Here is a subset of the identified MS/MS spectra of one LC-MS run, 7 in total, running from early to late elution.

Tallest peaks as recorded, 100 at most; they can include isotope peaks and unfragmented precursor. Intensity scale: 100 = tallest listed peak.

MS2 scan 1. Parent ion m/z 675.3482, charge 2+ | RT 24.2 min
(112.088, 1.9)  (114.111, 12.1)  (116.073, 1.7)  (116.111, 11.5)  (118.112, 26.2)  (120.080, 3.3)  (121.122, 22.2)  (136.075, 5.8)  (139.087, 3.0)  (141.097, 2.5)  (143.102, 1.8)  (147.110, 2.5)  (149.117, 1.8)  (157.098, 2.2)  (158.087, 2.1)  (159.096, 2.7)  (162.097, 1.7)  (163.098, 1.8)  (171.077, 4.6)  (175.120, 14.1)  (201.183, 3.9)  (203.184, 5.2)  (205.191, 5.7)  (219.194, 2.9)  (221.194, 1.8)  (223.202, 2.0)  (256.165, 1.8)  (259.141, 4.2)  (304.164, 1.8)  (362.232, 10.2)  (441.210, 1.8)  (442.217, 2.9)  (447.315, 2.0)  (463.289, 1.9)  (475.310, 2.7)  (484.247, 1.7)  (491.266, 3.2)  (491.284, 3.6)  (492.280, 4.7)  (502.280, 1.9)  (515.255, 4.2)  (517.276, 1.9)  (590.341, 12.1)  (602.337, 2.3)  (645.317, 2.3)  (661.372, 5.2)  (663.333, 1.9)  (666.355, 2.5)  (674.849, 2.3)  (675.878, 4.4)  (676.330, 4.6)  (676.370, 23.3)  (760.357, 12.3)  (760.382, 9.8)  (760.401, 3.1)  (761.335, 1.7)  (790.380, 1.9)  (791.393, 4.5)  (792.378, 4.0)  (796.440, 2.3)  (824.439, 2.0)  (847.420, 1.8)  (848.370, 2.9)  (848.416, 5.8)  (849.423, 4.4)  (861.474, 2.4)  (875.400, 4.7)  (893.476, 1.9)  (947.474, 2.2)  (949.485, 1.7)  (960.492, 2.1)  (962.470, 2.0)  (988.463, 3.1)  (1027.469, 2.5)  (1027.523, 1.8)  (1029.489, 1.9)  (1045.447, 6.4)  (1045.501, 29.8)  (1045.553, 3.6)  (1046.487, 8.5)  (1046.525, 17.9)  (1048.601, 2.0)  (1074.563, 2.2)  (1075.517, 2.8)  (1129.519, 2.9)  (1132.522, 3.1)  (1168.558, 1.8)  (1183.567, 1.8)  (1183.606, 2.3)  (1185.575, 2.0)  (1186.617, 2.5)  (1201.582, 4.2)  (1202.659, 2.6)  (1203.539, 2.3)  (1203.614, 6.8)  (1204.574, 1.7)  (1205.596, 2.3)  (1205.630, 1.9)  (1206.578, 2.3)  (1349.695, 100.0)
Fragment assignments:
  175.120 y1 +R
  760.357 y6
  988.463 y8 +LD
  362.232 b1 +(itraq8)-G
  475.310 b2 +L
  590.341 b3 +D
  661.372 b4 +A
  824.439 b5 +Y
  259.141 y2-NH3
  447.315 a2
  796.440 a5
  666.355 p-H2O(2+)
  1349.695 p
  136.075 imm(Y)
  114.111 reporter
  116.111 reporter
  118.112 reporter
  121.122 reporter
Best hit: (itraq8)-GLDAYSYTR
Conf.: 99%
Mods: an iTRAQ 8-plex tag on the N-terminus; Molecular formula: C53[13C]7H92N15[15N]O19; Taxon: Felis catus

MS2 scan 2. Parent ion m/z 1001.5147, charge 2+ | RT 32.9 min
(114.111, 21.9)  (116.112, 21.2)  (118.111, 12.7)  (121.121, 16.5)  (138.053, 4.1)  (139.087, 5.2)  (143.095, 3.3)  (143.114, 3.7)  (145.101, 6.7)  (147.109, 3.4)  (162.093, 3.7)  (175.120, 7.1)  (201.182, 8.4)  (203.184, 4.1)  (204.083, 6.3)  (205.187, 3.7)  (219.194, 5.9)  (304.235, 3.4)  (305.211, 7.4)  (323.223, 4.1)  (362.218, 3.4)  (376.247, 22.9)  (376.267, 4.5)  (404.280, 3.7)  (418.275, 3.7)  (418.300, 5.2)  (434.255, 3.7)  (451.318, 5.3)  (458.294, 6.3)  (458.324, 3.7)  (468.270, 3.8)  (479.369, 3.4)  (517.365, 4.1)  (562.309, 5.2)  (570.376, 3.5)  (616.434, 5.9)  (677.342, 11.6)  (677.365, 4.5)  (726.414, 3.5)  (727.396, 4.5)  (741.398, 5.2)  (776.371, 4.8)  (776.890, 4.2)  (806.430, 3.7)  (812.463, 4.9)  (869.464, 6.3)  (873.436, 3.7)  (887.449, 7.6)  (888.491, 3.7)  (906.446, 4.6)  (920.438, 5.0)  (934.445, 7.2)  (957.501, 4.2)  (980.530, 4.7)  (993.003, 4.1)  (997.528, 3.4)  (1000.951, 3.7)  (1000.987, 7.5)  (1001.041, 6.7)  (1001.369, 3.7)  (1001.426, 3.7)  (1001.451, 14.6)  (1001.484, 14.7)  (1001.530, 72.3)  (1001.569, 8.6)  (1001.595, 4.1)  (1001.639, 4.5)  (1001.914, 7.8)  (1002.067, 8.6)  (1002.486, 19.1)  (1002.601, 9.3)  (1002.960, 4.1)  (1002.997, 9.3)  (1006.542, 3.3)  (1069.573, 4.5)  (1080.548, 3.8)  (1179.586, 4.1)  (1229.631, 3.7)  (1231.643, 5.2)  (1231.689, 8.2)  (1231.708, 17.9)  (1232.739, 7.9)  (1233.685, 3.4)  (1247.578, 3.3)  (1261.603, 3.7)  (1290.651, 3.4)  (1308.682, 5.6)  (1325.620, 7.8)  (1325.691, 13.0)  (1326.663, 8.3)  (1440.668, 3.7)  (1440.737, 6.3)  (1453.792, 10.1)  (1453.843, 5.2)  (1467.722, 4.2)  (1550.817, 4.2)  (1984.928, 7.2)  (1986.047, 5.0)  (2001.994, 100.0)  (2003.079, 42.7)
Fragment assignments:
  175.120 y1 +R
  812.463 y8
  997.528 y10 +QG
  1325.691 y13 +QEA
  1440.737 y14 +D
  376.247 b1 +(itraq8)-A
  677.365 b3 +WD
  934.445 b5 +QE
  1261.603 b9
  980.530 y10-NH3
  993.003 p-NH3(2+)
  305.211 tag ion
  114.111 reporter
  116.112 reporter
  118.111 reporter
  121.121 reporter
Best hit: (itraq8)-AWDQEAQGAGPELGLR
Conf.: 90%
Mods: an iTRAQ 8-plex tag on the N-terminus; Molecular formula: C80[13C]7H136N25[15N]O28; Taxon: Felis catus

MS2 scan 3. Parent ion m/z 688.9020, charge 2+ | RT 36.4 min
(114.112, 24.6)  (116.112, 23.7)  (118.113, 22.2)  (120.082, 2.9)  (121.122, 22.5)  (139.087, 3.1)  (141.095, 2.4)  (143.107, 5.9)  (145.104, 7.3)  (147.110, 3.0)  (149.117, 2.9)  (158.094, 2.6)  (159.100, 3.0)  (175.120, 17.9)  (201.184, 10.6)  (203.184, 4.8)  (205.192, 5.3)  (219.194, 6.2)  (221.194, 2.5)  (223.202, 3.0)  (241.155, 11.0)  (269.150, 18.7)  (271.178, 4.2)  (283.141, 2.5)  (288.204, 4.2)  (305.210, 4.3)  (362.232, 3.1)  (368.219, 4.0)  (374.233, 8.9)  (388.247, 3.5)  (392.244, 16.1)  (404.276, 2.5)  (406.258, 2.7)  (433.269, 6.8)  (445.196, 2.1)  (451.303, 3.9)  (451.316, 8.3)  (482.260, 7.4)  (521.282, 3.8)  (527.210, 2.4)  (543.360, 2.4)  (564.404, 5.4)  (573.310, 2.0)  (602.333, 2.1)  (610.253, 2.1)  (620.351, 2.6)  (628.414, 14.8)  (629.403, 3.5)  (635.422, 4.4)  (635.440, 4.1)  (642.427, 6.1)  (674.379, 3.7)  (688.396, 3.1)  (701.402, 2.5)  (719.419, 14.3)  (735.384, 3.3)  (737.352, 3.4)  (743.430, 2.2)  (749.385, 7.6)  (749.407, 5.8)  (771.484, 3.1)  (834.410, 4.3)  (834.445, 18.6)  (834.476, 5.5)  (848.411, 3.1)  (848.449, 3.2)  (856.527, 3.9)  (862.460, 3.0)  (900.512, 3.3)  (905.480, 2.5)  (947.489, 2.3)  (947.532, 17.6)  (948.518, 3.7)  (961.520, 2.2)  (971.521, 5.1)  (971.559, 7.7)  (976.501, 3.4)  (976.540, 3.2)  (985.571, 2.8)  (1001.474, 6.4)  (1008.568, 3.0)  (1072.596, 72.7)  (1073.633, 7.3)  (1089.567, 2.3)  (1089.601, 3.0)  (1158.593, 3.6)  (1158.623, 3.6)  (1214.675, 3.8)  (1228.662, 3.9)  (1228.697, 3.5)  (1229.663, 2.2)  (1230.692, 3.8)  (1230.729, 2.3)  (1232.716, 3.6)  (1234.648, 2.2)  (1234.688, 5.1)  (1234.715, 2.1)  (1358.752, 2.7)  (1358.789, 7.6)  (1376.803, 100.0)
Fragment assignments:
  175.120 y1 +R
  288.204 y2 +I
  543.360 y5 +AAL
  642.427 y6 +V
  771.484 y7 +E
  900.512 y8 +E
  971.559 y9 +A
  406.258 b1 +(itraq8)-T
  735.384 b4 +AEE
  834.445 b5 +V
  905.480 b6 +A
  976.540 b7 +A
  1089.601 b8 +L
  158.094 y1-NH3
  271.178 y2-NH3
  1376.803 p
  305.210 tag ion
  114.112 reporter
  116.112 reporter
  118.113 reporter
  121.122 reporter
Best hit: (itraq8)-TAEEVAALIR
Conf.: 90%
Mods: an iTRAQ 8-plex tag on the N-terminus; Molecular formula: C53[13C]7H105N16[15N]O19; Taxon: Felis catus

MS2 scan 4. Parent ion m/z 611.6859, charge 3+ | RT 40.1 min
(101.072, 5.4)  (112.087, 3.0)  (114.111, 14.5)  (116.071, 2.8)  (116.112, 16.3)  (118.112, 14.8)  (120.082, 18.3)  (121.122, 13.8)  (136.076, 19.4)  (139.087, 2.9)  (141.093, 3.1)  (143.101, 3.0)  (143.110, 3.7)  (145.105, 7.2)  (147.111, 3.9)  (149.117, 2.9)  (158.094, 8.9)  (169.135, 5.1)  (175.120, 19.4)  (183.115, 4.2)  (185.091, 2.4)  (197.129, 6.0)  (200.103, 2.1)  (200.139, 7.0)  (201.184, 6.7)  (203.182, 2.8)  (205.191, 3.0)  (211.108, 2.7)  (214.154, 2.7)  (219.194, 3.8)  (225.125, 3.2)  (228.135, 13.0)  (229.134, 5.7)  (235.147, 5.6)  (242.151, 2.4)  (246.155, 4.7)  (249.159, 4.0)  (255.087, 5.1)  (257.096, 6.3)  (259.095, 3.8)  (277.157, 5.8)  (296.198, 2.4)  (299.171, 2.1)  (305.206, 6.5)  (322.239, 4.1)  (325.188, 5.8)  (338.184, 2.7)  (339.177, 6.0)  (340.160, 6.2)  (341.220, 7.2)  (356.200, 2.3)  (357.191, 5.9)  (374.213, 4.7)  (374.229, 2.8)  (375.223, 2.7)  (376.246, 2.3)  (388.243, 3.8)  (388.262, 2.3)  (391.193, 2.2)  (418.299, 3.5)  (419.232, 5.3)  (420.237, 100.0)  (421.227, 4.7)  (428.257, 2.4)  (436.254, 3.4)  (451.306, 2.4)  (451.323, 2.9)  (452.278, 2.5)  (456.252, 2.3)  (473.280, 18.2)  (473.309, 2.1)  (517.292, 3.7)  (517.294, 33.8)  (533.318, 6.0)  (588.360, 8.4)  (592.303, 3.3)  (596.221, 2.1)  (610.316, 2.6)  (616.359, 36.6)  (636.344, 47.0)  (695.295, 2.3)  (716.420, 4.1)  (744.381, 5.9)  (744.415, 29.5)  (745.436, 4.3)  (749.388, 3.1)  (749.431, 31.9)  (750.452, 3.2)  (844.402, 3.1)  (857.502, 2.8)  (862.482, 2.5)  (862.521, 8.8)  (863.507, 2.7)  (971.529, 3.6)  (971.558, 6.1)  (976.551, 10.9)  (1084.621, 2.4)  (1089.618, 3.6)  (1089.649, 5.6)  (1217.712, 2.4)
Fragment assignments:
  175.120 y1 +R
  246.155 y2 +A
  374.213 y3 +Q
  473.280 y4 +V
  636.344 y5 +Y
  749.431 y6 +L
  375.223 y6(2+)
  862.521 y7 +L
  976.551 y8 +N
  1089.649 y9 +L
  1217.712 y10 +Q
  420.237 b1 +(itraq8)-D
  517.292 b2 +P
  616.359 b3 +V
  744.415 b4 +Q
  857.502 b5 +L
  971.558 b6 +N
  1084.621 b7 +L
  158.094 y1-NH3
  229.134 y2-NH3
  356.200 y3-H2O
  357.191 y3-NH3
  456.252 y4-NH3
  588.360 a3
  716.420 a4
  169.135 int PV-CO
  197.129 int PV
  200.103 int QA
  200.139 int VQ-CO
  214.154 int QL-CO
  228.135 int VQ
  242.151 int QL
  299.171 int VQA
  325.188 int PVQ
  341.220 int VQL
  101.072 imm(Q)
  112.087 imm(R-NH3)
  136.076 imm(Y)
  114.111 reporter
  116.112 reporter
  118.112 reporter
  121.122 reporter
Best hit: (itraq8)-DPVQLNLLYVQAR
Conf.: 99%
Mods: an iTRAQ 8-plex tag on the N-terminus; Molecular formula: C76[13C]7H137N22[15N]O23

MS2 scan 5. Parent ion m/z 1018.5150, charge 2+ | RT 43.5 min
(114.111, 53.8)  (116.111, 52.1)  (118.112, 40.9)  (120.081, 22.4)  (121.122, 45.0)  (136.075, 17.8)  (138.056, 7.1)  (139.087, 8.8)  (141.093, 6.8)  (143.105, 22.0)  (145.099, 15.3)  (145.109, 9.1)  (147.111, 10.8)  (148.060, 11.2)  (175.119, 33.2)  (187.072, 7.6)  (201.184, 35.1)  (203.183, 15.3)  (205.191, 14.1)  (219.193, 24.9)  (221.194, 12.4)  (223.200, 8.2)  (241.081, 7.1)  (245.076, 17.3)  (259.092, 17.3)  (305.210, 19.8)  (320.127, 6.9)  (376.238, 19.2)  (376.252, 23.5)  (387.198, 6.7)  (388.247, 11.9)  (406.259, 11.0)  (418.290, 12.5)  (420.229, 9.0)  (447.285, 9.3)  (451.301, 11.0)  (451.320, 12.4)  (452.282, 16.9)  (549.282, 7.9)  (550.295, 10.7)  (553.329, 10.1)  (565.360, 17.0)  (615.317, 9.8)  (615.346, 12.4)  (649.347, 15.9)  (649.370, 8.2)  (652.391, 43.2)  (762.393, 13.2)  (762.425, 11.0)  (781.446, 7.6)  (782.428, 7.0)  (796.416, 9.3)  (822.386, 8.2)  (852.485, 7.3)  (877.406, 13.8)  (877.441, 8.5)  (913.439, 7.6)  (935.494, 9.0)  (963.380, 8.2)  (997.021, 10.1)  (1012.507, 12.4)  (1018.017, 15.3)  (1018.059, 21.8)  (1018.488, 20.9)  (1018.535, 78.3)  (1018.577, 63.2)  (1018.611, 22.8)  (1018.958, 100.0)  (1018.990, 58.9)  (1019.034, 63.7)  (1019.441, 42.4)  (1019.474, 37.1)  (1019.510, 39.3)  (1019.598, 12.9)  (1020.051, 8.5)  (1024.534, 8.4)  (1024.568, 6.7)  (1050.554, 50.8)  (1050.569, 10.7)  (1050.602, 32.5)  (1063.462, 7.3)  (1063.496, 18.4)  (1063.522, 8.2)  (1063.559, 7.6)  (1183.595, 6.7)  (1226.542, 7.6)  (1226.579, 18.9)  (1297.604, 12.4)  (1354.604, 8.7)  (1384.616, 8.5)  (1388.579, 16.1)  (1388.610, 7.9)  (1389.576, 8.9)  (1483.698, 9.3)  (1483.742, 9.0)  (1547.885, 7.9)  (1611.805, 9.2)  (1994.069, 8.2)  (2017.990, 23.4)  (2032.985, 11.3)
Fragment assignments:
  175.119 y1 +R
  550.295 y4 +FVE
  913.439 y7 +YAE
  1012.507 y8 +V
  1483.698 y12
  406.259 b1 +(itraq8)-T
  553.329 b2 +F
  652.391 b3 +V
  136.075 imm(Y)
  305.210 tag ion
  114.111 reporter
  116.111 reporter
  118.112 reporter
  121.122 reporter
Best hit: (itraq8)-TFVQEDVYAEFVER
Conf.: 99%
Mods: an iTRAQ 8-plex tag on the N-terminus; Molecular formula: C86[13C]7H138N21[15N]O29; Taxon: Felis catus

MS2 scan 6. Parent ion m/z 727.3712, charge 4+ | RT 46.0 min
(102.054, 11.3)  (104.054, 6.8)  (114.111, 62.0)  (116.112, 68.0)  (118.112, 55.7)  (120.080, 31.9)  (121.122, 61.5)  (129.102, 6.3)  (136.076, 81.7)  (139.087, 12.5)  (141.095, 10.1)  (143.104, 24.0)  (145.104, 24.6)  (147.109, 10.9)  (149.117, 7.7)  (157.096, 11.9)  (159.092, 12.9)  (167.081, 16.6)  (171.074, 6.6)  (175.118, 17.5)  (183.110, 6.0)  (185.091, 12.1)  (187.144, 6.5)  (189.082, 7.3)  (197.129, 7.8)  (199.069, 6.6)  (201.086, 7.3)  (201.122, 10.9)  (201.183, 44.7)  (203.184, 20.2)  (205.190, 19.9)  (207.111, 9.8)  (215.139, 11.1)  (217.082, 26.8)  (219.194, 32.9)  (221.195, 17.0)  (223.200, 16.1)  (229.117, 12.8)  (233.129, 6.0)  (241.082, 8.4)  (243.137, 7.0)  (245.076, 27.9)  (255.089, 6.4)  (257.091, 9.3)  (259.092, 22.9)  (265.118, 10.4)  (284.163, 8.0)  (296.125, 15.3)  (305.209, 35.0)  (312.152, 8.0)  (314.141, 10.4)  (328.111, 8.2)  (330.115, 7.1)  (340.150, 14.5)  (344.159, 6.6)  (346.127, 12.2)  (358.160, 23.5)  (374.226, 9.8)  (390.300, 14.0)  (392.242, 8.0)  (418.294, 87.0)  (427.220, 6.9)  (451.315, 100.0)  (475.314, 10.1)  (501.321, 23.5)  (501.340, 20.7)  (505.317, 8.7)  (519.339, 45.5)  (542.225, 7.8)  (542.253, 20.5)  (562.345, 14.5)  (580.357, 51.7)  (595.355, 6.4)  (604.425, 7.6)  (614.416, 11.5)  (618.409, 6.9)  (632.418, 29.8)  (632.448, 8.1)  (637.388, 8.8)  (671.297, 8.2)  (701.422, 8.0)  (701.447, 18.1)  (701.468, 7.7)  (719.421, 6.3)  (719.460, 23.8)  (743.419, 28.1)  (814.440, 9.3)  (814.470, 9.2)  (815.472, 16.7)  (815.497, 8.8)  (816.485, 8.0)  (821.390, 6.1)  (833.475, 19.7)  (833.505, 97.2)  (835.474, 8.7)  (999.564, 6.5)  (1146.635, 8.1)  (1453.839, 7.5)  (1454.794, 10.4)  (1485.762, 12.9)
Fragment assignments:
  451.315 y1 +K(itraq8)
  580.357 y2 +E
  743.419 y3 +Y
  814.470 y4 +A
  418.294 b1 +(itraq8)-I
  519.339 b2 +T
  632.418 b3 +L
  719.460 b4 +S
  833.505 b5 +N
  1146.635 b8 +PSE
  562.345 y2-H2O
  501.340 b2-H2O
  614.416 b3-H2O
  701.447 b4-H2O
  815.497 b5-H2O
  999.564 b7-H2O
  1485.762 b11-H2O
  390.300 a1
  604.425 a3
  157.096 int PS-CO
  167.081 int PS-H2O
  183.110 int LS-H2O
  185.091 int PS
  187.144 int TL-CO
  197.129 int TL-H2O
  199.069 int SE-H2O
  201.086 int EA
  201.122 int LS
  215.139 int TL
  217.082 int SE
  229.117 int LD
  241.082 int EE-H2O
  245.076 int DE
  259.092 int EE
  340.150 int ELD-H2O
  358.160 int ELD
  102.054 imm(E)
  104.054 imm(M)
  136.076 imm(Y)
  305.209 tag ion
  114.111 reporter
  116.112 reporter
  118.112 reporter
  121.122 reporter
Best hit: (itraq8)-ITLSNPSELDELMSEEAYEK(itraq8)
Conf.: 99%
Mods: an iTRAQ 8-plex tag on the N-terminus and an iTRAQ 8-plex tag on K20; Molecular formula: C112[13C]14H204N28[15N]2O45S; Taxon: Felis catus

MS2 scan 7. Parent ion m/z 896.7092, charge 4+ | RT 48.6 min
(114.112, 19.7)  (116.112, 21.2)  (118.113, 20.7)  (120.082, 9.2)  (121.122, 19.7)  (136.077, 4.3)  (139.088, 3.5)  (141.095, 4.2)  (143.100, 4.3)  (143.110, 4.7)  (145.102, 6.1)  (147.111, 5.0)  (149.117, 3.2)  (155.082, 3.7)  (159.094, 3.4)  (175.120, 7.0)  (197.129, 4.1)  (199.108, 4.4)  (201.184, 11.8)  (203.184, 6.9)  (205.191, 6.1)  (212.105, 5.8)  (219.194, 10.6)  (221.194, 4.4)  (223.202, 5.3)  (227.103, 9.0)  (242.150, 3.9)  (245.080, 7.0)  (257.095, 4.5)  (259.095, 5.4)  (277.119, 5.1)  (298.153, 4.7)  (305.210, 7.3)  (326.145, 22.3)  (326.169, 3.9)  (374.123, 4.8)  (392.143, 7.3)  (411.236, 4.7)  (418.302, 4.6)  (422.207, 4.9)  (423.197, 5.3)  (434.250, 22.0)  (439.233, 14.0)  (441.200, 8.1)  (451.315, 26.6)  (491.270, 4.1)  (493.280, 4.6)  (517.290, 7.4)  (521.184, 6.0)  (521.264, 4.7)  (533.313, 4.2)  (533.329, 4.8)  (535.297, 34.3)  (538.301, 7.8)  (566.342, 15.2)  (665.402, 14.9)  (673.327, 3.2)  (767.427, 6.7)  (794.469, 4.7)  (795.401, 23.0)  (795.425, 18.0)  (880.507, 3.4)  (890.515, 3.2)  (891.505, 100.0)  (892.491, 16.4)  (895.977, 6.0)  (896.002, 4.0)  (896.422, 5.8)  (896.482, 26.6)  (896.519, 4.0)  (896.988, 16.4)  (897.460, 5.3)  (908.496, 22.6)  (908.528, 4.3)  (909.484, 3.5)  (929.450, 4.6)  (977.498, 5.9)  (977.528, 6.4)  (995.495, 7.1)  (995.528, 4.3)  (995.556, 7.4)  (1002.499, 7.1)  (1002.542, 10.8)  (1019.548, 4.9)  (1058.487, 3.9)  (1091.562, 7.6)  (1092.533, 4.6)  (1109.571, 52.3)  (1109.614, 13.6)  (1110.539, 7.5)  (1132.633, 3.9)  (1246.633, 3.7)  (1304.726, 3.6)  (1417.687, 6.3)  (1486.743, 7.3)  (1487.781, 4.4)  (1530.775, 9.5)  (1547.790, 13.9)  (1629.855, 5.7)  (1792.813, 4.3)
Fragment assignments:
  451.315 y1 +K(itraq8)
  566.342 y2 +D
  665.402 y3 +V
  891.505 y5 +PE
  1019.548 y6 +Q
  1132.633 y7 +L
  1304.726 y9 +TA
  434.250 b1 +(itraq8)-E
  535.297 b2 +T
  795.425 b4 +PY
  908.496 b5 +L
  995.528 b6 +S
  1109.571 b7 +N
  1547.790 b12
  1002.542 y6-NH3
  517.290 b2-H2O
  977.528 b6-H2O
  1091.562 b7-H2O
  1092.533 b7-NH3
  1246.633 b9-NH3
  1417.687 b11-NH3
  1530.775 b12-NH3
  1629.855 b13-NH3
  880.507 a5
  155.082 int PG
  199.108 int TP
  227.103 int PE
  242.150 int LQ
  326.145 int NPGG
  326.169 int PEV
  392.143 int FED
  521.184 int FEDE
  136.077 imm(Y)
  305.210 tag ion
  114.112 reporter
  116.112 reporter
  118.113 reporter
  121.122 reporter
Best hit: (itraq8)-ETPYLSNPGGNLVFEDEITALQPEVDK(itraq8)
Conf.: 90%
Mods: an iTRAQ 8-plex tag on the N-terminus and an iTRAQ 8-plex tag on K27; Molecular formula: C146[13C]14H251N37[15N]2O53; Taxon: Felis catus

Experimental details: The sample originates from Felis catus. Recorded for this sample: time: 7 days post-infection. enzyme=trypsin. Run on TripleTOF 5600.